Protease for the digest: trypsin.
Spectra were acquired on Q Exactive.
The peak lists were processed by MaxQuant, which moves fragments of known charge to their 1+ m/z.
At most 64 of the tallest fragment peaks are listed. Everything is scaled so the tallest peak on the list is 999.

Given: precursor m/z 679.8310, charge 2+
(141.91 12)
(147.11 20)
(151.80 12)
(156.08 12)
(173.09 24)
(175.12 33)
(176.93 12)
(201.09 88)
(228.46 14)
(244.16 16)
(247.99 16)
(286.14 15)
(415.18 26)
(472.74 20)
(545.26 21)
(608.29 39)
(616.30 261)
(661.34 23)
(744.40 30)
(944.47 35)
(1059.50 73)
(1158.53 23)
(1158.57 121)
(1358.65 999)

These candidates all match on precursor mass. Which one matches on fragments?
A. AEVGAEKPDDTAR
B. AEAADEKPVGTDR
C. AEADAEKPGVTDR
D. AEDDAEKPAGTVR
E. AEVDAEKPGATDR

E.

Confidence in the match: 99%
Identified fragments:
y1 175.12
y6 616.30
y7 744.40
y9 944.47
y9^2 472.74
y10 1059.50
y11 1158.57
b2 201.09
b4 415.18
a2 173.09
p 1358.65
int(VDA) 286.14